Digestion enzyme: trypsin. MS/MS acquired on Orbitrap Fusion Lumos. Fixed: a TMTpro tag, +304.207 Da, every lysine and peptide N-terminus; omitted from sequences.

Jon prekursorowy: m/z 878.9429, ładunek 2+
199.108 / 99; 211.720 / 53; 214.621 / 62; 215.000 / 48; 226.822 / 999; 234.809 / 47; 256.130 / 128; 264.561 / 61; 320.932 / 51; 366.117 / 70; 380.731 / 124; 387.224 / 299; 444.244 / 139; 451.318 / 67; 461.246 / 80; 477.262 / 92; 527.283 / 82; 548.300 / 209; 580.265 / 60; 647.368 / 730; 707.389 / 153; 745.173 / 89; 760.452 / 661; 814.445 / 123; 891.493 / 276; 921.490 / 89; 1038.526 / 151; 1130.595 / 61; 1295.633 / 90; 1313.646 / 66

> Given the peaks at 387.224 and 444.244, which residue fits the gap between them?
The two peaks differ by 57.020; this matches glycine (G), residue mass 57.021.

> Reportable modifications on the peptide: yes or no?
Yes, namely oxidation on M7.

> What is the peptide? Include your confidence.
GDAVIMM(ox)SSTGPTGI - 0.98

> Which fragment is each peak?
199.108 is int(PT), 256.130 is int(TGP), 366.117 is int(MM(ox)S), 387.224 is y4, 444.244 is y5, 477.262 is b2, 527.283 is y6-H2O, 548.300 is b3, 647.368 is b4, 760.452 is b5, 891.493 is b6, 1038.526 is b7, 1295.633 is b10-H2O, 1313.646 is b10

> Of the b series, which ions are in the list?
b2, b3, b4, b5, b6, b7 and b10.

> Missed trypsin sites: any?
Zero.